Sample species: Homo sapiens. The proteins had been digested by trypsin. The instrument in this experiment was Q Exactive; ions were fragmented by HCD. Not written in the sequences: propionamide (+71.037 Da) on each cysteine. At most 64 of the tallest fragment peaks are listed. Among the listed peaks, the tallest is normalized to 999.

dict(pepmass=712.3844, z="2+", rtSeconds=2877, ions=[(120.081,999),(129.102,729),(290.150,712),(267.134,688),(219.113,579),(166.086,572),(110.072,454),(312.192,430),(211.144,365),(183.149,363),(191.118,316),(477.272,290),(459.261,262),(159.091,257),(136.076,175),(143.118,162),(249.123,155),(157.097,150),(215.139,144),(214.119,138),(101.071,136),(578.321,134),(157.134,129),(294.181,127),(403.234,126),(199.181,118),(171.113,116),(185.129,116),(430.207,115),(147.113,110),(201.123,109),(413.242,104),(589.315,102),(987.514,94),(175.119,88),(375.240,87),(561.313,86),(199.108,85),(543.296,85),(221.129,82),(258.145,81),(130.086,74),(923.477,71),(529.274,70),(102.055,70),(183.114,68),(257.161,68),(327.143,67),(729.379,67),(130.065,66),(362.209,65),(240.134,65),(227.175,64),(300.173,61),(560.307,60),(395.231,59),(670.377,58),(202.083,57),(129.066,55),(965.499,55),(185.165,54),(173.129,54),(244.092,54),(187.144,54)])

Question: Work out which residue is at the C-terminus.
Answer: Phenylalanine (F).

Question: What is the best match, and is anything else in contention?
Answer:
1) AFALWSAVTPLTF | 99%

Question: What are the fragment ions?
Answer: 120.081: immonium F, 143.118: internal-AV-CO, 157.134: internal-AL-CO, 159.091: immonium W, 166.086: y1+, 171.113: internal-AV, 173.129: internal-VT-CO, 183.114: internal-VT-H2O, 183.149: internal-PL-CO, 185.129: internal-AL, 187.144: internal-LT-CO, 191.118: a2+, 199.108: internal-TP, 201.123: internal-VT, 211.144: internal-PL, 215.139: internal-LT, 219.113: b2+, 240.134: internal-SAV-H2O, 249.123: y2-H2O+, 258.145: internal-SAV, 267.134: y2+, 290.150: b3+, 294.181: internal-TPL-H2O, 300.173: internal-LW, 312.192: internal-TPL, 362.209: y3-H2O+, 375.240: a4+, 403.234: b4+, 413.242: internal-TPLT, 459.261: y4-H2O+, 477.272: y4+, 560.307: y5-H2O+, 578.321: y5+, 589.315: b5+, 729.379: b7-H2O+